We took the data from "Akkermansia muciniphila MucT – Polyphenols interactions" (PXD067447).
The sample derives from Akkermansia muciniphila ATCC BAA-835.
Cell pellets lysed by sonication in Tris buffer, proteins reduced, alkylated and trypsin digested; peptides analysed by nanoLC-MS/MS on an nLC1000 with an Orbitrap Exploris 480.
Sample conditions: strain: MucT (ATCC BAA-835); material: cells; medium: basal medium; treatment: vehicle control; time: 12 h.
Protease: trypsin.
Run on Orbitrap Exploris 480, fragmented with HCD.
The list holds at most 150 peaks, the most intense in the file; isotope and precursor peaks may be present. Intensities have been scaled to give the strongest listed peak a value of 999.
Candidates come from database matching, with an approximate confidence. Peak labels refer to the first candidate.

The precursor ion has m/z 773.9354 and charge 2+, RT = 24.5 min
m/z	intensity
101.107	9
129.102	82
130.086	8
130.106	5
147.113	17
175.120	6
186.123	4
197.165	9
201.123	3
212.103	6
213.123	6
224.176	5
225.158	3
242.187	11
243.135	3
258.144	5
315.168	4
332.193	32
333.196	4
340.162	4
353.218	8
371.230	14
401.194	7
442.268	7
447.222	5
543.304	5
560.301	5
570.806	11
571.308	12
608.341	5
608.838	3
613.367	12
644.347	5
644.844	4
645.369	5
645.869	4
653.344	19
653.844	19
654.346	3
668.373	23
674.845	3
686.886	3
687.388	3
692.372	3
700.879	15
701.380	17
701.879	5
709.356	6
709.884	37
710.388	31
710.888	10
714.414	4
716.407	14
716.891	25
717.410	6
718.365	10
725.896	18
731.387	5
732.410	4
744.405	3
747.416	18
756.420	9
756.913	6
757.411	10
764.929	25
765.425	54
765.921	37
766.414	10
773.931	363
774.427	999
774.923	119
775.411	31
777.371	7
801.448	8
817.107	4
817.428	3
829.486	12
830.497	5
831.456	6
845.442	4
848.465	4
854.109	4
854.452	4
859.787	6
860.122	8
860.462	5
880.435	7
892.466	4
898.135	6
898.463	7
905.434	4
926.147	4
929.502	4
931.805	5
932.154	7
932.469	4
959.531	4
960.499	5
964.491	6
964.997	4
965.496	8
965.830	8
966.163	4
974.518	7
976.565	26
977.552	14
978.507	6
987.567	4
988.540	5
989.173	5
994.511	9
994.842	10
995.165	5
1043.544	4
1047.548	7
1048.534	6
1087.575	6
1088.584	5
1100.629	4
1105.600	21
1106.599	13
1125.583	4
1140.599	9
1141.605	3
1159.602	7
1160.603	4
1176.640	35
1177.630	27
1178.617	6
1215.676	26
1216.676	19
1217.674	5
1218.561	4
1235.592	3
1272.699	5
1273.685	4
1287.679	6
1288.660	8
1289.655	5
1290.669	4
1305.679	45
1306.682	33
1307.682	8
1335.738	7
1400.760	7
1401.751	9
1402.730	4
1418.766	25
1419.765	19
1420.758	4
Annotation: 147.113 (y1 +K); 332.193 (y3 +GQ); 447.222 (y4 +D); 560.301 (y5 +L); 716.407 (y6 +R); 829.486 (y7 +I); 976.565 (y8 +F); 1105.600 (y9 +E); 1176.640 (y10 +A); 1305.679 (y11 +E); 653.344 (y11++); 1418.766 (y12 +L); 709.884 (y12++); 242.187 (b2 +KL); 371.230 (b3 +E); 442.268 (b4 +A); 571.308 (b5 +E); 831.456 (b7 +FI); 987.567 (b8 +R); 1100.629 (b9 +L); 1215.676 (b10 +D); 608.341 (b10++); 1272.699 (b11 +G); 1400.760 (b12 +Q); 700.879 (b12++); 129.102 (y1-H2O); 130.086 (y1-NH3); 258.144 (y2-NH3); 315.168 (y3-NH3); 959.531 (y8-NH3); 1087.575 (y9-H2O); 1159.602 (y10-NH3); 1287.679 (y11-H2O); 1288.660 (y11-NH3); 644.347 (y11-H2O++); 1401.751 (y12-NH3); 701.380 (y12-NH3++); 224.176 (b2-H2O); 225.158 (b2-NH3); 353.218 (b3-H2O); 692.372 (b12-NH3++); 101.107 (a1); 764.929 (precursor-H2O++); 765.425 (precursor-NH3++); 773.931 (precursor++); 243.135 (int(LE)); 130.106 (y1-H2O isotope); 333.196 (y3 isotope); 608.838 (b10++ isotope); 644.844 (y11-H2O++ isotope); 653.844 (y11++ isotope); 654.346 (y11++ 2nd isotope); 701.879 (y12-NH3++ isotope); 710.388 (y12++ isotope); 710.888 (y12++ 2nd isotope); 717.410 (y6 isotope); 765.921 (precursor-NH3++ isotope); 1088.584 (y9-H2O isotope); 1106.599 (y9 isotope); 1160.603 (y10-NH3 isotope); 1216.676 (b10 isotope); 1217.674 (b10 2nd isotope); 1289.655 (y11-NH3 isotope); 1290.669 (y11-NH3 2nd isotope); 1306.682 (y11 isotope); 1307.682 (y11 2nd isotope); 1419.765 (y12 isotope); 1420.758 (y12 2nd isotope)
ID: KLEAEFIRLDGQK
Conf.: 99%
Calculated monoisotopic mass: 1545.8515 Da; Precursor error: +3.1 ppm; Intensity explained: 43%; Bond coverage: 12 of 12; Protein: SLA1 homology domain-containing protein (Amuc_1423, B2UKX2); Neutral mass: 1545.856 Da